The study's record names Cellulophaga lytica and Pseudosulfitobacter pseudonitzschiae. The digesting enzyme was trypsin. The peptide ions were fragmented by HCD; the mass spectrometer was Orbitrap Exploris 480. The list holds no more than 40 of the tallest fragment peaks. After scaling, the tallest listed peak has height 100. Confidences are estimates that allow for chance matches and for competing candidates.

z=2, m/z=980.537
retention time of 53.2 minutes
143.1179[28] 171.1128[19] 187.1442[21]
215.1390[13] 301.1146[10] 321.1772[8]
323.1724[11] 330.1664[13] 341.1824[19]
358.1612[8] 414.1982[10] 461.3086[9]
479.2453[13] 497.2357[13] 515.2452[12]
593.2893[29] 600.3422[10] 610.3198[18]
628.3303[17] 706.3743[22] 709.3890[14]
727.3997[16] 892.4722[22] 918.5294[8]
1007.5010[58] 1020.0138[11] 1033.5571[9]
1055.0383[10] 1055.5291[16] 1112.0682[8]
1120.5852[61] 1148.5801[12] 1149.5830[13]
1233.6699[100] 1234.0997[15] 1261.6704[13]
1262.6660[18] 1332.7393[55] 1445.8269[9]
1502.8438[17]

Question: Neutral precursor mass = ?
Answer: Mass (neutral) 1959.059 Da, computed as (m/z − 1.00728) × 2.

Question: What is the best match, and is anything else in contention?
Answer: TLDQGLVLLDSVINSASSK (near certain)

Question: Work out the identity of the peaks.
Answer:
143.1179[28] [internal-GL-CO] 171.1128[19] [internal-GL] 187.1442[21] [a2]
215.1390[13] [b2] 301.1146[10] [internal-DQG] 321.1772[8] [y3]
323.1724[11] [?] 330.1664[13] [b3] 341.1824[19] [?]
358.1612[8] [?] 414.1982[10] [internal-LDQG] 461.3086[9] [?]
479.2453[13] [y5] 497.2357[13] [b5-H2O] 515.2452[12] [b5]
593.2893[29] [y6] 600.3422[10] [?] 610.3198[18] [b6-H2O]
628.3303[17] [b6] 706.3743[22] [y7] 709.3890[14] [b7-H2O]
727.3997[16] [b7] 892.4722[22] [y9] 918.5294[8] [?]
1007.5010[58] [y10] 1020.0138[11] [?] 1033.5571[9] [?]
1055.0383[10] [?] 1055.5291[16] [?] 1112.0682[8] [?]
1120.5852[61] [y11] 1148.5801[12] [?] 1149.5830[13] [?]
1233.6699[100] [y12] 1234.0997[15] [?] 1261.6704[13] [?]
1262.6660[18] [?] 1332.7393[55] [y13] 1445.8269[9] [y14]
1502.8438[17] [y15]

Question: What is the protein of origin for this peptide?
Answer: Alanine--tRNA ligase (alaS, F0RBR1, Cellulophaga lytica), residues 374 to 392.

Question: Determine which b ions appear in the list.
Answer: b2, b3, b5, b6 and b7.

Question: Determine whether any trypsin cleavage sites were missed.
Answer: None present.

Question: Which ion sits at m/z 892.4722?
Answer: m/z 892.4722 is identified as y9, representing the last 9 residues (SVINSASSK), charge 1+.